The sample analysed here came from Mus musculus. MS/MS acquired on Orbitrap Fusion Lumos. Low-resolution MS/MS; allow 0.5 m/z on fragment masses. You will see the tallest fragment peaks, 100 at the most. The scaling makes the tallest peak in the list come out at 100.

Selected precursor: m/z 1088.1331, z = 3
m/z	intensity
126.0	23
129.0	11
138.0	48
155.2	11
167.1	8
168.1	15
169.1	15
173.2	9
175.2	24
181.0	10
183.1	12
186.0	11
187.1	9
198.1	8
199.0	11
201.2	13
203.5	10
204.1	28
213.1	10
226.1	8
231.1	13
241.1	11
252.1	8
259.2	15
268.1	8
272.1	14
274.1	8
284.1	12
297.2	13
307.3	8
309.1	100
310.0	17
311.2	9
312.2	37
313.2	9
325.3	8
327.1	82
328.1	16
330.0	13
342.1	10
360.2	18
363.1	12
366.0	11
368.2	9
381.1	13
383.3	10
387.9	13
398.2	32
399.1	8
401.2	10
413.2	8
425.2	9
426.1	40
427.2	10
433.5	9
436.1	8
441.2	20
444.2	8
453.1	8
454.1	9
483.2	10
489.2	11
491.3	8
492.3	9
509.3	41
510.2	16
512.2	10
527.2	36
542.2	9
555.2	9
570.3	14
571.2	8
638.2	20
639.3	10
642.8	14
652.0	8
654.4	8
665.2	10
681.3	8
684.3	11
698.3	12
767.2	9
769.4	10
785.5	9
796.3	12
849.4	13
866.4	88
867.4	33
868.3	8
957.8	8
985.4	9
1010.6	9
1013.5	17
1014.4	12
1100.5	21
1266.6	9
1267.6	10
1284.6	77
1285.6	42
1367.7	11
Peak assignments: y1 at 175.2, y2 at 312.2, y3 at 441.2, y4 at 570.3, y5 at 698.3, y6 at 769.4, y7 at 866.4, y8 at 1013.5, y9 at 1100.5, y11 at 1284.6, y11++ at 642.8, b2 at 199.0, b3 at 327.1, b4 at 426.1, b5 at 527.2, b9 at 985.4, y5-NH3 at 681.3, y7-NH3 at 849.4, y11-H2O at 1266.6, y11-NH3 at 1267.6, y12-H3PO4 at 1367.7, b2-H2O at 181.0, b3-H2O at 309.1, b5-H2O at 509.3, b6-H2O at 638.2, a4 at 398.2, b4 13C at 427.2, y7 13C at 867.4, y8 13C at 1014.4, y11 13C at 1285.6
Proposed sequence: (-17.03)-QSQVTEEEAAAAQTEGPST(+79.97)PSSFPAQEEHR
How sure: 0.95
Precursor mass error: +1.2 ppm
Explained intensity: 52%
Organism: Mus musculus
Neutral mass: 3261.377 Da